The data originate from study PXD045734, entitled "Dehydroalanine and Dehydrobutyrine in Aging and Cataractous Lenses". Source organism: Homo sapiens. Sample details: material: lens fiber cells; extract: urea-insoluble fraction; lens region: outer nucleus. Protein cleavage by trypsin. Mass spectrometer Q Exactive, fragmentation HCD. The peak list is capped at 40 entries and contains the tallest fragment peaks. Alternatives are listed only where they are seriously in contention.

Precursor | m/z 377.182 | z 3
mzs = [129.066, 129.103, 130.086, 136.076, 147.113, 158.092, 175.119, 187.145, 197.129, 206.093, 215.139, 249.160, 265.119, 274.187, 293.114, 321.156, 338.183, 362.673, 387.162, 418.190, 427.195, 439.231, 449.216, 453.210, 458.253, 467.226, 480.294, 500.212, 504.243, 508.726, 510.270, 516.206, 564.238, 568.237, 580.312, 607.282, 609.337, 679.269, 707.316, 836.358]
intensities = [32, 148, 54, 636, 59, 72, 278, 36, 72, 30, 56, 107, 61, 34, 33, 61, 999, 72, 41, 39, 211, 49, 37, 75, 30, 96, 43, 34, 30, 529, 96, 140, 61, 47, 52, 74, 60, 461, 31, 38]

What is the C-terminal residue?
Arginine, R.

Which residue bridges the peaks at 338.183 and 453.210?
A gap of 115.027 fits aspartate (D), residue mass 115.027.

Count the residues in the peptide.
It has 8 residues.

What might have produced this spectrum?
LYERDDYR
Conf.: very high
Runners-up: none found

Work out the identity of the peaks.
136.076: immonium Y, 158.092: y1-NH3, 175.119: y1, 249.160: a2, 265.119: int(YE-CO), 293.114: int(YE), 321.156: y2-NH3, 338.183: y2, 362.673: y5++, 387.162: int(RDD), 418.190: y6-H2O++, 427.195: y6++, 449.216: int(YER), 453.210: y3, 500.212: y7-NH3++, 508.726: y7++, 516.206: int(ERDD), 568.237: y4, 707.316: y5-NH3, 836.358: y6-NH3

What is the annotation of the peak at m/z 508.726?
m/z 508.726 is identified as y7++, representing the last 7 residues (YERDDYR), charge 2+.

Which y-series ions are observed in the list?
y1, y2, y3, y4, y5, y6 and y7.

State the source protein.
Gamma-crystallin A (CRYGA, P11844), residues 92 to 99.

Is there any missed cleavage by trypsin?
1 altogether: after R4.